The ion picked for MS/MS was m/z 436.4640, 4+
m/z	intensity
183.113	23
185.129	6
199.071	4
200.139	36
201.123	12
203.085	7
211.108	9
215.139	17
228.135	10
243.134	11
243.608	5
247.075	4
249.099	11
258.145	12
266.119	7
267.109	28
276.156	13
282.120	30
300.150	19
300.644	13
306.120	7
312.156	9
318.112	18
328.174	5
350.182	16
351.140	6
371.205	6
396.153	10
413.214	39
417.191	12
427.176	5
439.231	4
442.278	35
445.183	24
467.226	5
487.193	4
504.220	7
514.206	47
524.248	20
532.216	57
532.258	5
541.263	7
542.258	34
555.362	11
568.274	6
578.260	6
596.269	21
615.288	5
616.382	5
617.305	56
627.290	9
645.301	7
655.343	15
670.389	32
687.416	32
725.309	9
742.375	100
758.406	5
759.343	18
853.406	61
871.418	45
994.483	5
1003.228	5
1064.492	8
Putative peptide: SGHYSINLESLEHEK, 99%
Modifications: none
Monoisotopic mass: 1741.8271 Da
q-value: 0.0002
Organism: Saccharomyces cerevisiae
Order not fixed by the main ion series: S1-H3, E14-K15
Interpreted peaks: 276.156 = y2, 413.214 = y3, 542.258 = y4, 655.343 = y5, 328.174 = y5^2, 742.375 = y6, 871.418 = y7, 282.120 = b3, 445.183 = b4, 532.216 = b5, 645.301 = b6, 759.343 = b7, 258.145 = y2-H2O, 524.248 = y4-H2O, 853.406 = y7-H2O, 541.263 = y9-NH3^2, 427.176 = b4-H2O, 514.206 = b5-H2O, 627.290 = b6-H2O, 417.191 = a4, 504.220 = a5, 617.305 = a6, 183.113 = SI-H2O internal, 200.139 = IN-CO internal, 201.123 = SI internal, 215.139 = LE-CO internal, 228.135 = IN internal, 243.134 = LE internal, 249.099 = EH-H2O internal, 267.109 = EH internal, 396.153 = EHE internal, 467.226 = SLEH internal

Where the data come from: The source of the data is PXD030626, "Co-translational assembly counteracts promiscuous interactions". Species: Saccharomyces cerevisiae. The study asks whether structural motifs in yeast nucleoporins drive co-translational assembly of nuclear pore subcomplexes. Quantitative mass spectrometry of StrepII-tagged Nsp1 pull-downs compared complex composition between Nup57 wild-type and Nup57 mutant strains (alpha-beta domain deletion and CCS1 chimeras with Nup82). Sample details: material: affinity pull-down eluate. Peptides were produced with trypsin as the protease. Mass spectrometer used: Orbitrap Fusion Lumos. The peak lists were processed by MaxQuant, which moves fragments of known charge to their 1+ m/z.